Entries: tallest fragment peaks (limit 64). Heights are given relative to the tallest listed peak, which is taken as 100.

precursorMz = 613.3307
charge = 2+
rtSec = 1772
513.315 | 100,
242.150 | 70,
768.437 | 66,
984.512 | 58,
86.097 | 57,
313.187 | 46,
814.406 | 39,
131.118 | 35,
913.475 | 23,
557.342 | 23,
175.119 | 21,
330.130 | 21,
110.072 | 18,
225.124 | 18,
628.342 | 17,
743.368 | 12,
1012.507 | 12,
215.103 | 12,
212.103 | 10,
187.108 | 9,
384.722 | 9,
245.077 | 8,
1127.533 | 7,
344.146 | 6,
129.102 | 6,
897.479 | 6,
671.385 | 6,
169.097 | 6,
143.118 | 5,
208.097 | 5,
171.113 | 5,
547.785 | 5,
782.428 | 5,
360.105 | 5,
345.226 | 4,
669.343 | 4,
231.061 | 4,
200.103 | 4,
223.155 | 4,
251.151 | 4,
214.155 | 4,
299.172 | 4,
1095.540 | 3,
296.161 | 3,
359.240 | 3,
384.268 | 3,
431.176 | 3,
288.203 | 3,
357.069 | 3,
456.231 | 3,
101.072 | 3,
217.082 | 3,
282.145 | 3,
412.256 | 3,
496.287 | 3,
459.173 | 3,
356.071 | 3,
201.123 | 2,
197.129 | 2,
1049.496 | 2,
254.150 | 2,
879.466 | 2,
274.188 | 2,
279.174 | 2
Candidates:
1) LQAVADDPAAVR (prob. 0.99)
PTMs: none | Chemical formula: C52H88N16O18 | Explained intensity: 62% | Backbone bonds with an ion: 9 of 11 | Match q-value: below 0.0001 | Protein: Methylenetetrahydrofolate reductase (metF, Q0RNS4) | Residues: 233-244
Peaks accounted for:
86.10: Imm-L/I
101.07: Imm-Q
143.12: internal AV-28
169.10: internal PA
171.11: internal AV
175.12: y1
200.10: internal QA
214.16: a2
225.12: b2-17
231.06: internal DD
242.15: b2
274.19: y2
296.16: b3-17
299.17: internal QAV
313.19: b3
345.23: y3
412.26: b4
496.29: y5-17
513.32: y5
547.79: y11-18^2
628.34: y6
743.37: y7
814.41: y8
913.48: y9
984.51: y10
1095.54: y11-17
Likely also present: IDDVINVSGHR/2 at m/z 612.82, with b3 344.15, y4 456.23, y6 669.34, y7 782.43

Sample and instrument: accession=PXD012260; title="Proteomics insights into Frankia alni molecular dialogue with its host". The origin of the sample is Frankia alni ACN14a. Sample conditions: strain: ACN14a. The protease here was trypsin. The experiment used Q Exactive as its mass spectrometer.